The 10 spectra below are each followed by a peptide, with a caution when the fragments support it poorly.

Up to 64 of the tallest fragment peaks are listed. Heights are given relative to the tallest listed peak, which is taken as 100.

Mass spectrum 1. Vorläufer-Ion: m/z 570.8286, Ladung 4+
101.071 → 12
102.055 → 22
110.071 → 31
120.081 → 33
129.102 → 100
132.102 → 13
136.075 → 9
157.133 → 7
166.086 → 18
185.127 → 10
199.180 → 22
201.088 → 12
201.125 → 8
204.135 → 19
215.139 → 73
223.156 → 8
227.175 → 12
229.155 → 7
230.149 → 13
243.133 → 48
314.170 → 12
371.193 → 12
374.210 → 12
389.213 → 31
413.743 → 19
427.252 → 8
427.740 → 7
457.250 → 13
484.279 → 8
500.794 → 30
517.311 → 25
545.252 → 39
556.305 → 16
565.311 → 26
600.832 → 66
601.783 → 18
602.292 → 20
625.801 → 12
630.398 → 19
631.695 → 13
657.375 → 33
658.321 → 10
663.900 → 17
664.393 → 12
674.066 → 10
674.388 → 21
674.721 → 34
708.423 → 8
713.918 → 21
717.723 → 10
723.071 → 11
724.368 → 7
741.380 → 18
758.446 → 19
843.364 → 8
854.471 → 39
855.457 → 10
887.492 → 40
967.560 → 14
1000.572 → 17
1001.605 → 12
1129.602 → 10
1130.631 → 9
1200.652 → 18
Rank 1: LEQQNKILLAELEQLKGQGK
How sure: 99%
Precursor error: +0.2 ppm
Neutral mass: 2279.285 Da
Assigned peaks:
101.071 → 12 immonium Q
102.055 → 22 immonium E
110.071 → 31 n/a
120.081 → 33 n/a
129.102 → 100 y1-H2O
132.102 → 13 n/a
136.075 → 9 n/a
157.133 → 7 internal-LA-CO
166.086 → 18 n/a
185.127 → 10 internal-LA
199.180 → 22 internal-IL-CO
201.088 → 12 internal-AE
201.125 → 8 n/a
204.135 → 19 y2
215.139 → 73 a2
223.156 → 8 n/a
227.175 → 12 internal-IL
229.155 → 7 n/a
230.149 → 13 n/a
243.133 → 48 b2
314.170 → 12 internal-LAE
371.193 → 12 b3
374.210 → 12 n/a
389.213 → 31 y4
413.743 → 19 n/a
427.252 → 8 internal-LLAE
427.740 → 7 b7 2+
457.250 → 13 n/a
484.279 → 8 b8 2+
500.794 → 30 y9 2+
517.311 → 25 y5
545.252 → 39 n/a
556.305 → 16 y10-H2O 2+
565.311 → 26 y10 2+
600.832 → 66 y11 2+
601.783 → 18 n/a
602.292 → 20 n/a
625.801 → 12 n/a
630.398 → 19 y6
631.695 → 13 n/a
657.375 → 33 y12 2+
658.321 → 10 n/a
663.900 → 17 n/a
664.393 → 12 n/a
674.066 → 10 n/a
674.388 → 21 n/a
674.721 → 34 n/a
708.423 → 8 n/a
713.918 → 21 y13 2+
717.723 → 10 n/a
723.071 → 11 y19 3+
724.368 → 7 b6-NH3
741.380 → 18 b6
758.446 → 19 y7
843.364 → 8 n/a
854.471 → 39 b7
855.457 → 10 n/a
887.492 → 40 y8
967.560 → 14 b8
1000.572 → 17 y9
1001.605 → 12 n/a
1129.602 → 10 y10
1130.631 → 9 n/a
1200.652 → 18 y11

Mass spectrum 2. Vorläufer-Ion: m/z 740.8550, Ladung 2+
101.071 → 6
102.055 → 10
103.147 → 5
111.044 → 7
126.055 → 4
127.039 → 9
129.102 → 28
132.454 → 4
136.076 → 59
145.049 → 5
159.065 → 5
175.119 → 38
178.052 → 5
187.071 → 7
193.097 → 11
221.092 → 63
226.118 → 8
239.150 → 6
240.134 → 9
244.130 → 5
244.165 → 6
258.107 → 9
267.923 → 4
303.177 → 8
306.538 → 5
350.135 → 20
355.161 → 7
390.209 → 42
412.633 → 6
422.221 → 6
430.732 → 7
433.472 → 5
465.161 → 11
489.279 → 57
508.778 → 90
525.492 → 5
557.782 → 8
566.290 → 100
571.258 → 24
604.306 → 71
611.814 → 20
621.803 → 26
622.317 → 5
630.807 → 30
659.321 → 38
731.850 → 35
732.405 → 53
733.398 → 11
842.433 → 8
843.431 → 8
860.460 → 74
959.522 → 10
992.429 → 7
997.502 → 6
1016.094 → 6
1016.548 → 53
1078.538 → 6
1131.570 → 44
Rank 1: YGEN[Deamidated]GVQKDVSQR
How sure: 99%
Precursor error: +0.0 ppm
Neutral mass: 1479.695 Da
Assigned peaks:
101.071 → 6 immonium Q
102.055 → 10 immonium E
103.147 → 5 n/a
111.044 → 7 n/a
126.055 → 4 n/a
127.039 → 9 n/a
129.102 → 28 n/a
132.454 → 4 n/a
136.076 → 59 immonium Y
145.049 → 5 n/a
159.065 → 5 n/a
175.119 → 38 y1
178.052 → 5 n/a
187.071 → 7 internal-GE
193.097 → 11 a2
221.092 → 63 b2
226.118 → 8 n/a
239.150 → 6 n/a
240.134 → 9 n/a
244.130 → 5 internal-KD
244.165 → 6 n/a
258.107 → 9 n/a
267.923 → 4 n/a
303.177 → 8 y2
306.538 → 5 n/a
350.135 → 20 b3
355.161 → 7 n/a
390.209 → 42 y3
412.633 → 6 n/a
422.221 → 6 y7-NH3 2+
430.732 → 7 y7 2+
433.472 → 5 n/a
465.161 → 11 b4
489.279 → 57 y4
508.778 → 90 y9 2+
525.492 → 5 n/a
557.782 → 8 y10-NH3 2+
566.290 → 100 y10 2+
571.258 → 24 n/a
604.306 → 71 y5
611.814 → 20 n/a
621.803 → 26 y11-H2O 2+
622.317 → 5 n/a
630.807 → 30 y11 2+
659.321 → 38 y12 2+
731.850 → 35 parent-H2O 2+
732.405 → 53 y6
733.398 → 11 n/a
842.433 → 8 n/a
843.431 → 8 y7-NH3
860.460 → 74 y7
959.522 → 10 y8
992.429 → 7 b9
997.502 → 6 n/a
1016.094 → 6 n/a
1016.548 → 53 y9
1078.538 → 6 n/a
1131.570 → 44 y10

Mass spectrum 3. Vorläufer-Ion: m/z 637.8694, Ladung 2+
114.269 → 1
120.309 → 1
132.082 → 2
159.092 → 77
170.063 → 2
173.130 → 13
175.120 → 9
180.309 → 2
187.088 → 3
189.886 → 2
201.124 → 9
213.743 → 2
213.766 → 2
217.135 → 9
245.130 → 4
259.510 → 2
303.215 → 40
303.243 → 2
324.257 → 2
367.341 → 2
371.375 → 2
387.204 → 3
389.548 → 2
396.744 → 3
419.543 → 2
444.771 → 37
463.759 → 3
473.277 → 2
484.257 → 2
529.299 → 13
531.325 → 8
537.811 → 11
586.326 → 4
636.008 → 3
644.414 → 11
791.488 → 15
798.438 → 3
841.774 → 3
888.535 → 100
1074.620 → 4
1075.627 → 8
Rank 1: SLWPFLIDKR
How sure: 99%
Precursor error: +4.7 ppm
Neutral mass: 1273.724 Da
Assigned peaks:
114.269 → 1 n/a
120.309 → 1 n/a
132.082 → 2 n/a
159.092 → 77 immonium W
170.063 → 2 n/a
173.130 → 13 a2
175.120 → 9 y1
180.309 → 2 n/a
187.088 → 3 n/a
189.886 → 2 n/a
201.124 → 9 b2
213.743 → 2 n/a
213.766 → 2 n/a
217.135 → 9 internal-PF-CO
245.130 → 4 internal-PF
259.510 → 2 n/a
303.215 → 40 y2
303.243 → 2 n/a
324.257 → 2 n/a
367.341 → 2 n/a
371.375 → 2 n/a
387.204 → 3 b3
389.548 → 2 n/a
396.744 → 3 n/a
419.543 → 2 n/a
444.771 → 37 y7 2+
463.759 → 3 n/a
473.277 → 2 n/a
484.257 → 2 b4
529.299 → 13 y8-NH3 2+
531.325 → 8 y4
537.811 → 11 y8 2+
586.326 → 4 internal-PFLID
636.008 → 3 n/a
644.414 → 11 y5
791.488 → 15 y6
798.438 → 3 n/a
841.774 → 3 n/a
888.535 → 100 y7
1074.620 → 4 y8
1075.627 → 8 n/a

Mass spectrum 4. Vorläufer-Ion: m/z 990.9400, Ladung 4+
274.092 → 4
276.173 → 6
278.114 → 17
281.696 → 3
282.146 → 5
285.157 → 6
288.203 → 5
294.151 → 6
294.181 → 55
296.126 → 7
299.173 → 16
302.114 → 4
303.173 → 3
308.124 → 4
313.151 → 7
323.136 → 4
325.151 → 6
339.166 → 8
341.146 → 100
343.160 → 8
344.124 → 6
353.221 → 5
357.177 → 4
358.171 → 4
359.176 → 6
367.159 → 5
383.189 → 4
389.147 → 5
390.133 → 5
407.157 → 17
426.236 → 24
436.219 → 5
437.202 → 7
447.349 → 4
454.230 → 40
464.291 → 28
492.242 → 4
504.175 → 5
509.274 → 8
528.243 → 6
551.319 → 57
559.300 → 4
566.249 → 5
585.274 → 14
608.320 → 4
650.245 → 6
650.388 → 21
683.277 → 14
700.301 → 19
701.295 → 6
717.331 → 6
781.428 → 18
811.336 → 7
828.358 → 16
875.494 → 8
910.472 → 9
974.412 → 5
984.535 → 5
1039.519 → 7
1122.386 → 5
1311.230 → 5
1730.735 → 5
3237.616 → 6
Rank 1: [Acetyl]-IPENLMDQYSEVNAISTAC[Carbamidomethyl]SNGVPEC[Carbamidomethyl]EEMVSGLFK
How sure: 60%
Neutral mass: 3959.731 Da
Assigned peaks:
274.092 → 4 n/a
276.173 → 6 y2-H2O
278.114 → 17 n/a
281.696 → 3 n/a
282.146 → 5 n/a
285.157 → 6 internal-VNA
288.203 → 5 n/a
294.151 → 6 n/a
294.181 → 55 y2
296.126 → 7 n/a
299.173 → 16 internal-NAI
302.114 → 4 n/a
303.173 → 3 n/a
308.124 → 4 n/a
313.151 → 7 n/a
323.136 → 4 internal-PEN-H2O
325.151 → 6 internal-EVN-H2O
339.166 → 8 internal-ENL-H2O
341.146 → 100 internal-PEN
343.160 → 8 internal-EVN
344.124 → 6 n/a
353.221 → 5 n/a
357.177 → 4 internal-ENL
358.171 → 4 internal-SNGV
359.176 → 6 internal-NLM
367.159 → 5 n/a
383.189 → 4 n/a
389.147 → 5 n/a
390.133 → 5 internal-EEM
407.157 → 17 internal-DQY
426.236 → 24 n/a
436.219 → 5 n/a
437.202 → 7 n/a
447.349 → 4 n/a
454.230 → 40 internal-PENL
464.291 → 28 y4
492.242 → 4 n/a
504.175 → 5 n/a
509.274 → 8 n/a
528.243 → 6 n/a
551.319 → 57 y5
559.300 → 4 n/a
566.249 → 5 n/a
585.274 → 14 internal-PENLM
608.320 → 4 n/a
650.245 → 6 n/a
650.388 → 21 y6
683.277 → 14 n/a
700.301 → 19 internal-PENLMD
701.295 → 6 n/a
717.331 → 6 n/a
781.428 → 18 y7
811.336 → 7 n/a
828.358 → 16 n/a
875.494 → 8 n/a
910.472 → 9 y8
974.412 → 5 n/a
984.535 → 5 n/a
1039.519 → 7 y9
1122.386 → 5 n/a
1311.230 → 5 n/a
1730.735 → 5 n/a
3237.616 → 6 n/a

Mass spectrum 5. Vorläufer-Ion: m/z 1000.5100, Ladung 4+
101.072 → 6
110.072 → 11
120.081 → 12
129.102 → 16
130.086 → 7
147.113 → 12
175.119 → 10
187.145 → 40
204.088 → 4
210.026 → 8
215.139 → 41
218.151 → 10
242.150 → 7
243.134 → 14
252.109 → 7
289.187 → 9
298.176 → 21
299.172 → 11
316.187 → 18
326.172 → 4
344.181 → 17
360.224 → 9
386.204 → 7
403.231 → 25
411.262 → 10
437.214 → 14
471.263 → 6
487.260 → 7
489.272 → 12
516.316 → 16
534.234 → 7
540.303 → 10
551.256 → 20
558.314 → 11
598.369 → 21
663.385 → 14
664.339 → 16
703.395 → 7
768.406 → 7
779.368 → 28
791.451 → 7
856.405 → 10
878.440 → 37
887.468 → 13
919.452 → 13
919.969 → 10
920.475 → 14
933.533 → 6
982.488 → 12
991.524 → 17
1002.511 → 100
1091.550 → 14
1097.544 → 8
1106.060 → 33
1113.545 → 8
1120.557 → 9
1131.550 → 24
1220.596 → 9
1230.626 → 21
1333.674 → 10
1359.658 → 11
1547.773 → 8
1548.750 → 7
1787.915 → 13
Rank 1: [Acetyl]-VVSAGHC[Carbamidomethyl]YKPHIQVRLGEHNIEVLEGNEQFINAAK
How sure: 90%
Precursor error: -2.8 ppm
Neutral mass: 3998.011 Da
Assigned peaks:
101.072 → 6 immonium Q
110.072 → 11 immonium H
120.081 → 12 immonium F
129.102 → 16 y1-H2O
130.086 → 7 y1-NH3
147.113 → 12 y1
175.119 → 10 n/a
187.145 → 40 n/a
204.088 → 4 n/a
210.026 → 8 n/a
215.139 → 41 n/a
218.151 → 10 y2
242.150 → 7 n/a
243.134 → 14 n/a
252.109 → 7 n/a
289.187 → 9 y3
298.176 → 21 n/a
299.172 → 11 internal-INA
316.187 → 18 n/a
326.172 → 4 n/a
344.181 → 17 n/a
360.224 → 9 n/a
386.204 → 7 y4-NH3
403.231 → 25 y4
411.262 → 10 n/a
437.214 → 14 internal-LGEH
471.263 → 6 n/a
487.260 → 7 n/a
489.272 → 12 n/a
516.316 → 16 y5
534.234 → 7 n/a
540.303 → 10 n/a
551.256 → 20 n/a
558.314 → 11 n/a
598.369 → 21 n/a
663.385 → 14 y6
664.339 → 16 n/a
703.395 → 7 n/a
768.406 → 7 n/a
779.368 → 28 n/a
791.451 → 7 y7
856.405 → 10 n/a
878.440 → 37 n/a
887.468 → 13 n/a
919.452 → 13 n/a
919.969 → 10 n/a
920.475 → 14 y8
933.533 → 6 n/a
982.488 → 12 n/a
991.524 → 17 n/a
1002.511 → 100 n/a
1091.550 → 14 y10
1097.544 → 8 b19-NH3 2+
1106.060 → 33 b19 2+
1113.545 → 8 n/a
1120.557 → 9 n/a
1131.550 → 24 n/a
1220.596 → 9 y11
1230.626 → 21 n/a
1333.674 → 10 y12
1359.658 → 11 n/a
1547.773 → 8 n/a
1548.750 → 7 n/a
1787.915 → 13 n/a

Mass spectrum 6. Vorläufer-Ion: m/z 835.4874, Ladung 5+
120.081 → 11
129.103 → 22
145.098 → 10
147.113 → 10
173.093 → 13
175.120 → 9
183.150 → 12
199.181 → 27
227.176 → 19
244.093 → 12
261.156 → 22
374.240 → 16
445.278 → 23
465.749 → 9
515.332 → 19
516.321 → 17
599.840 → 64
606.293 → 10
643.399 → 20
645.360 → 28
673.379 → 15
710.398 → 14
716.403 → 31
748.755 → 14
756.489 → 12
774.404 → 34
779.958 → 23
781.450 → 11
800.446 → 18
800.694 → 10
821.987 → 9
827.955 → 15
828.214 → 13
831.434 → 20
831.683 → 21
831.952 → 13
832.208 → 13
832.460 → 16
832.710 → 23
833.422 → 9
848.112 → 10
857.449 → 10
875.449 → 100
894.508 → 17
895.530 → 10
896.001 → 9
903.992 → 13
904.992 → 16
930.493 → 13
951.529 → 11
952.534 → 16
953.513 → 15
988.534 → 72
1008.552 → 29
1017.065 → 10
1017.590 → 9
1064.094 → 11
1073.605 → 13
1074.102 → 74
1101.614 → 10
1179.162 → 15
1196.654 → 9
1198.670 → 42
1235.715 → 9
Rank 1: KLAGPLHKIITTTNLHPVKIVMLVNENPLLTEEAALNK
How sure: 90%
Precursor error: +5.9 ppm
Neutral mass: 4172.401 Da
Assigned peaks:
120.081 → 11 n/a
129.103 → 22 y1-H2O
145.098 → 10 n/a
147.113 → 10 y1
173.093 → 13 n/a
175.120 → 9 n/a
183.150 → 12 n/a
199.181 → 27 n/a
227.176 → 19 n/a
244.093 → 12 n/a
261.156 → 22 y2
374.240 → 16 y3
445.278 → 23 y4
465.749 → 9 n/a
515.332 → 19 n/a
516.321 → 17 y5
599.840 → 64 y11 2+
606.293 → 10 n/a
643.399 → 20 n/a
645.360 → 28 y6
673.379 → 15 n/a
710.398 → 14 n/a
716.403 → 31 n/a
748.755 → 14 n/a
756.489 → 12 n/a
774.404 → 34 y7
779.958 → 23 n/a
781.450 → 11 n/a
800.446 → 18 n/a
800.694 → 10 n/a
821.987 → 9 n/a
827.955 → 15 n/a
828.214 → 13 n/a
831.434 → 20 n/a
831.683 → 21 n/a
831.952 → 13 n/a
832.208 → 13 n/a
832.460 → 16 n/a
832.710 → 23 n/a
833.422 → 9 n/a
848.112 → 10 n/a
857.449 → 10 n/a
875.449 → 100 y8
894.508 → 17 n/a
895.530 → 10 n/a
896.001 → 9 n/a
903.992 → 13 n/a
904.992 → 16 n/a
930.493 → 13 n/a
951.529 → 11 n/a
952.534 → 16 n/a
953.513 → 15 n/a
988.534 → 72 y9
1008.552 → 29 n/a
1017.065 → 10 n/a
1017.590 → 9 n/a
1064.094 → 11 n/a
1073.605 → 13 n/a
1074.102 → 74 n/a
1101.614 → 10 y10
1179.162 → 15 n/a
1196.654 → 9 n/a
1198.670 → 42 y11
1235.715 → 9 n/a

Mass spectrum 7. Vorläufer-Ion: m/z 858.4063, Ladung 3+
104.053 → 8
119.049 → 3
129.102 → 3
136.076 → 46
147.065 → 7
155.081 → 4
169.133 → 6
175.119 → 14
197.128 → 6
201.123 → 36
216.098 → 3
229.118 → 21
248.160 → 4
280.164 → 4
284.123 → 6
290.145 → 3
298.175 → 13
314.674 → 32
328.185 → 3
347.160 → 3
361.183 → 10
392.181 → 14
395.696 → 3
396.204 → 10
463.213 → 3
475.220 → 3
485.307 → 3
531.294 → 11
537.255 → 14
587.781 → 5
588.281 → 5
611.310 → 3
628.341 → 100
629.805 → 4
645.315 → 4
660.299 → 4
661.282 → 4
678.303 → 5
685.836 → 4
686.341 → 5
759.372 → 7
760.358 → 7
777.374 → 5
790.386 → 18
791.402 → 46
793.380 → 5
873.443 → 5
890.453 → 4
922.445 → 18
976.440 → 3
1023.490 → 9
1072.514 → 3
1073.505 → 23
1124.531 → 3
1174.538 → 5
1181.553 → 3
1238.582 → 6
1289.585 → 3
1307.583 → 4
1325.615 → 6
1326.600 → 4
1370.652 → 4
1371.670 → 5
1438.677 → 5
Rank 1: [Carbamyl]-RKDLYANNVMSGGTTMYPGIADR
How sure: 90%
Precursor error: -7.4 ppm
Neutral mass: 2572.197 Da
Assigned peaks:
104.053 → 8 immonium M
119.049 → 3 n/a
129.102 → 3 n/a
136.076 → 46 immonium Y
147.065 → 7 n/a
155.081 → 4 internal-PG
169.133 → 6 n/a
175.119 → 14 y1
197.128 → 6 n/a
201.123 → 36 internal-DL-CO
216.098 → 3 internal-GGT
229.118 → 21 internal-DL
248.160 → 4 n/a
280.164 → 4 n/a
284.123 → 6 n/a
290.145 → 3 y2
298.175 → 13 n/a
314.674 → 32 y6 2+
328.185 → 3 n/a
347.160 → 3 n/a
361.183 → 10 y3
392.181 → 14 internal-DLY
395.696 → 3 n/a
396.204 → 10 y7 2+
463.213 → 3 n/a
475.220 → 3 n/a
485.307 → 3 n/a
531.294 → 11 y5
537.255 → 14 n/a
587.781 → 5 n/a
588.281 → 5 n/a
611.310 → 3 y6-NH3
628.341 → 100 y6
629.805 → 4 n/a
645.315 → 4 n/a
660.299 → 4 n/a
661.282 → 4 n/a
678.303 → 5 n/a
685.836 → 4 n/a
686.341 → 5 n/a
759.372 → 7 n/a
760.358 → 7 n/a
777.374 → 5 n/a
790.386 → 18 n/a
791.402 → 46 y7
793.380 → 5 n/a
873.443 → 5 n/a
890.453 → 4 n/a
922.445 → 18 y8
976.440 → 3 n/a
1023.490 → 9 y9
1072.514 → 3 n/a
1073.505 → 23 n/a
1124.531 → 3 y10
1174.538 → 5 n/a
1181.553 → 3 y11
1238.582 → 6 y12
1289.585 → 3 n/a
1307.583 → 4 n/a
1325.615 → 6 y13
1326.600 → 4 n/a
1370.652 → 4 n/a
1371.670 → 5 n/a
1438.677 → 5 n/a

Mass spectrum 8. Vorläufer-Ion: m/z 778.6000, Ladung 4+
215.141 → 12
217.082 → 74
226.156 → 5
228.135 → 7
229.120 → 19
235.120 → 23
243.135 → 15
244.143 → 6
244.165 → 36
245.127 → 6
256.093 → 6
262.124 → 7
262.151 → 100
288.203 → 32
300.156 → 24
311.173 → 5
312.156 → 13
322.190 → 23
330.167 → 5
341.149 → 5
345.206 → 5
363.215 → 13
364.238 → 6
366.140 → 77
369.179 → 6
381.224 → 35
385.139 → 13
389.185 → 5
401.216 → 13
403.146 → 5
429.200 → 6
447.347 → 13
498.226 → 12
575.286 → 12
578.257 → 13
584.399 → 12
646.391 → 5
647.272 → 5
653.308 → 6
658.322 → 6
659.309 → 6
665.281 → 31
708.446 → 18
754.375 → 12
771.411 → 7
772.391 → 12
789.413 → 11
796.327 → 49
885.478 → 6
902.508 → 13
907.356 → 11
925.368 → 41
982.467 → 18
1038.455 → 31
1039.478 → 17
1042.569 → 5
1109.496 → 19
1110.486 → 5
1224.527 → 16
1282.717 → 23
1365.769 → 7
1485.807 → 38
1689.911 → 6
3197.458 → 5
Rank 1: AGNEVELENAADESKSEIDALEMSSNDSR via the M+1 peak
How sure: 80%
Neutral mass: 3110.371 Da (M+1 peak)
Assigned peaks:
215.141 → 12 n/a
217.082 → 74 n/a
226.156 → 5 n/a
228.135 → 7 n/a
229.120 → 19 n/a
235.120 → 23 n/a
243.135 → 15 n/a
244.143 → 6 y2-H2O
244.165 → 36 n/a
245.127 → 6 y2-NH3
256.093 → 6 n/a
262.124 → 7 n/a
262.151 → 100 y2
288.203 → 32 n/a
300.156 → 24 internal-IDA
311.173 → 5 n/a
312.156 → 13 internal-SEI-H2O
322.190 → 23 n/a
330.167 → 5 internal-SEI
341.149 → 5 n/a
345.206 → 5 n/a
363.215 → 13 n/a
364.238 → 6 n/a
366.140 → 77 n/a
369.179 → 6 n/a
381.224 → 35 n/a
385.139 → 13 n/a
389.185 → 5 n/a
401.216 → 13 n/a
403.146 → 5 internal-ADES
429.200 → 6 internal-EIDA
447.347 → 13 n/a
498.226 → 12 n/a
575.286 → 12 n/a
578.257 → 13 y5
584.399 → 12 n/a
646.391 → 5 n/a
647.272 → 5 y6-H2O
653.308 → 6 n/a
658.322 → 6 n/a
659.309 → 6 n/a
665.281 → 31 y6
708.446 → 18 n/a
754.375 → 12 n/a
771.411 → 7 n/a
772.391 → 12 n/a
789.413 → 11 n/a
796.327 → 49 y7
885.478 → 6 n/a
902.508 → 13 n/a
907.356 → 11 y8-H2O
925.368 → 41 y8
982.467 → 18 n/a
1038.455 → 31 y9
1039.478 → 17 n/a
1042.569 → 5 n/a
1109.496 → 19 y10
1110.486 → 5 n/a
1224.527 → 16 y11
1282.717 → 23 n/a
1365.769 → 7 n/a
1485.807 → 38 n/a
1689.911 → 6 n/a
3197.458 → 5 n/a

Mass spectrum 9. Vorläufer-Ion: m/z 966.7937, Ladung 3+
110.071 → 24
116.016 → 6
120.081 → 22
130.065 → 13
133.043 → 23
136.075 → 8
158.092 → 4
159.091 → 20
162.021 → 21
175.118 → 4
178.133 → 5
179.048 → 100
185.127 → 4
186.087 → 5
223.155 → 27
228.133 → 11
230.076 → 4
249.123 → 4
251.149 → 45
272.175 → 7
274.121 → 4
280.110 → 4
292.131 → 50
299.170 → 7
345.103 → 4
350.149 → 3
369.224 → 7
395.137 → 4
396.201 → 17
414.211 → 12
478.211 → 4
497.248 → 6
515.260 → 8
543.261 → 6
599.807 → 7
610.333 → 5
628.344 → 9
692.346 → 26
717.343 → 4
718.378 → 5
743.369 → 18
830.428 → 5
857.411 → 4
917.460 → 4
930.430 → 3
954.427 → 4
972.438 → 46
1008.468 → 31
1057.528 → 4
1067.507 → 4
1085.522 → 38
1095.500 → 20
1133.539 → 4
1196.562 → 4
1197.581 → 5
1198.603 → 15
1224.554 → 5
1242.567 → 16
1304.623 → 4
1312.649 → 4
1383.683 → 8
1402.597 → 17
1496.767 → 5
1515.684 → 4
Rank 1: HLYTLDGGDIINALC[Carbamidomethyl]FSPNRYWLC[Carbamidomethyl]
How sure: 99%
Precursor error: -1.3 ppm
Neutral mass: 2897.359 Da
Assigned peaks:
110.071 → 24 immonium H
116.016 → 6 n/a
120.081 → 22 immonium F
130.065 → 13 n/a
133.043 → 23 immonium C(cam)
136.075 → 8 immonium Y
158.092 → 4 internal-NA-CO
159.091 → 20 immonium W
162.021 → 21 n/a
175.118 → 4 n/a
178.133 → 5 n/a
179.048 → 100 y1
185.127 → 4 internal-AL
186.087 → 5 internal-NA
223.155 → 27 a2
228.133 → 11 internal-IN
230.076 → 4 internal-DGG
249.123 → 4 n/a
251.149 → 45 b2
272.175 → 7 n/a
274.121 → 4 y2-H2O
280.110 → 4 n/a
292.131 → 50 y2
299.170 → 7 internal-INA
345.103 → 4 internal-DGGD
350.149 → 3 internal-YW
369.224 → 7 n/a
395.137 → 4 internal-C[Carbamidomethyl]FS
396.201 → 17 b3-H2O
414.211 → 12 b3
478.211 → 4 y3
497.248 → 6 b4-H2O
515.260 → 8 b4
543.261 → 6 b10 2+
599.807 → 7 b11 2+
610.333 → 5 b5-H2O
628.344 → 9 b5
692.346 → 26 b13 2+
717.343 → 4 internal-PNRYW
718.378 → 5 n/a
743.369 → 18 b6
830.428 → 5 internal-PNRYWL
857.411 → 4 b8
917.460 → 4 n/a
930.430 → 3 n/a
954.427 → 4 b9-H2O
972.438 → 46 b9
1008.468 → 31 y7
1057.528 → 4 a10
1067.507 → 4 b10-H2O
1085.522 → 38 b10
1095.500 → 20 y8
1133.539 → 4 n/a
1196.562 → 4 n/a
1197.581 → 5 n/a
1198.603 → 15 b11
1224.554 → 5 y9-H2O
1242.567 → 16 y9
1304.623 → 4 n/a
1312.649 → 4 b12
1383.683 → 8 b13
1402.597 → 17 y10
1496.767 → 5 b14
1515.684 → 4 y11

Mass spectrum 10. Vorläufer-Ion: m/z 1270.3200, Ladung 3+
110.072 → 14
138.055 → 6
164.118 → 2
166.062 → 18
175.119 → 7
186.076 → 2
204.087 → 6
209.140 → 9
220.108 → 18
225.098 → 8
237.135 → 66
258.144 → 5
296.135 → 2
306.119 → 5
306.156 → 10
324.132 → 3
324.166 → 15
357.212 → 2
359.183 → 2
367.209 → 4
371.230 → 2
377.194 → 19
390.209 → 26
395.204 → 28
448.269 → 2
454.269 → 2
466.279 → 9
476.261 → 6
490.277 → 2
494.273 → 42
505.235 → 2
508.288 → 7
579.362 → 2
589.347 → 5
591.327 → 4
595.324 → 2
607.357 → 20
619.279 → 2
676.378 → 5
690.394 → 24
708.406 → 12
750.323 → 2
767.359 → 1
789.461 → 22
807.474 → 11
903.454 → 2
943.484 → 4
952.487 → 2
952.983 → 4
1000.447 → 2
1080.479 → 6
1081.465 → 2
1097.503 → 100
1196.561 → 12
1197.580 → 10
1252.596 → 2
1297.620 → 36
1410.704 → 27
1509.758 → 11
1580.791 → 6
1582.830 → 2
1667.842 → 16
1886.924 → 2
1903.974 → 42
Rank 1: [Acetyl]-MVLTKMKEIAEAYLGGKVHSAVITVPAYFNDSQR
How sure: 90%
Precursor error: -8.1 ppm
Neutral mass: 3807.938 Da
Assigned peaks:
110.072 → 14 immonium H
138.055 → 6 n/a
164.118 → 2 n/a
166.062 → 18 n/a
175.119 → 7 y1
186.076 → 2 n/a
204.087 → 6 n/a
209.140 → 9 internal-VH-CO
220.108 → 18 n/a
225.098 → 8 internal-HS
237.135 → 66 internal-VH
258.144 → 5 internal-KE
296.135 → 2 internal-HSA
306.119 → 5 n/a
306.156 → 10 internal-VHS-H2O
324.132 → 3 n/a
324.166 → 15 internal-VHS
357.212 → 2 n/a
359.183 → 2 n/a
367.209 → 4 n/a
371.230 → 2 internal-KEI
377.194 → 19 n/a
390.209 → 26 y3
395.204 → 28 internal-VHSA
448.269 → 2 n/a
454.269 → 2 n/a
466.279 → 9 n/a
476.261 → 6 n/a
490.277 → 2 n/a
494.273 → 42 n/a
505.235 → 2 y4
508.288 → 7 n/a
579.362 → 2 n/a
589.347 → 5 n/a
591.327 → 4 n/a
595.324 → 2 n/a
607.357 → 20 n/a
619.279 → 2 y5
676.378 → 5 n/a
690.394 → 24 n/a
708.406 → 12 n/a
750.323 → 2 n/a
767.359 → 1 n/a
789.461 → 22 n/a
807.474 → 11 n/a
903.454 → 2 n/a
943.484 → 4 y17-H2O 2+
952.487 → 2 y17 2+
952.983 → 4 y17 2+ iso1
1000.447 → 2 y8
1080.479 → 6 y9-NH3
1081.465 → 2 n/a
1097.503 → 100 y9
1196.561 → 12 y10
1197.580 → 10 n/a
1252.596 → 2 n/a
1297.620 → 36 y11
1410.704 → 27 y12
1509.758 → 11 y13
1580.791 → 6 y14
1582.830 → 2 n/a
1667.842 → 16 y15
1886.924 → 2 y17-NH3
1903.974 → 42 y17

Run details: Species of origin: Homo sapiens. Which fragmentation method? HCD.